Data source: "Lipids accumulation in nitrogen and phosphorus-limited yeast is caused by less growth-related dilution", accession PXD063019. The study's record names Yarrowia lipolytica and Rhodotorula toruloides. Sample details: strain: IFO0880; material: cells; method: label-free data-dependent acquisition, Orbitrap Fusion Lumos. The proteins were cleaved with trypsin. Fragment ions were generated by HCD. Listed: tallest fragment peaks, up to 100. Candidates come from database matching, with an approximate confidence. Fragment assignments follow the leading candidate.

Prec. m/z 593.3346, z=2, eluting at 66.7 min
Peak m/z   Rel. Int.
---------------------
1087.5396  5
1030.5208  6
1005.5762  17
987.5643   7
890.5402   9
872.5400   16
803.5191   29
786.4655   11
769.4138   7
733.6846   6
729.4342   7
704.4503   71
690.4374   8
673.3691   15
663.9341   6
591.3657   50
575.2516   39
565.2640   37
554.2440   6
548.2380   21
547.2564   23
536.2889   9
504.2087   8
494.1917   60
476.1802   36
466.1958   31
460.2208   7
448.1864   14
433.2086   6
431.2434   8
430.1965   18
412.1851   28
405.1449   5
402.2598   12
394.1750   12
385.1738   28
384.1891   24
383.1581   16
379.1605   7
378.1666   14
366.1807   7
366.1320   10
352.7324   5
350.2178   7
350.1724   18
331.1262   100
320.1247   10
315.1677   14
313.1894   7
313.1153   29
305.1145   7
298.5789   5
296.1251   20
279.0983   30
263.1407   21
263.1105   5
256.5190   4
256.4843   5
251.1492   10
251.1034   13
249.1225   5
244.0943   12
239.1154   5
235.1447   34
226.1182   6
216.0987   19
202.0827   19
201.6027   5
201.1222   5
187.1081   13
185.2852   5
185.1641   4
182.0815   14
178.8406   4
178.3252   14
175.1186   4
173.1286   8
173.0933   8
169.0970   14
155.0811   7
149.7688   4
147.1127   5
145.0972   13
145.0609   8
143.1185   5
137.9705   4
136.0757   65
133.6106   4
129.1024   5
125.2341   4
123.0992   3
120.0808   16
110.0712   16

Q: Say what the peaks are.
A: 182.0815 [y1], 296.1251 [y2], 383.1581 [y3], 251.1492 [b2], 350.2178 [b3], 591.3657 [b6], 704.4503 [b7], 352.7324 [b7 2+], 803.5191 [b8], 402.2598 [b8 2+], 890.5402 [b9], 279.0983 [y2-NH3], 366.1320 [y3-NH3], 872.5400 [b9-H2O], 987.5643 [b10-NH3], 110.0712 [imm(H)], 136.0757 [imm(Y)]

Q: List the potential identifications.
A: IHVAGLIVSNY [99%]

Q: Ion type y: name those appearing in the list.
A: y1, y2 and y3.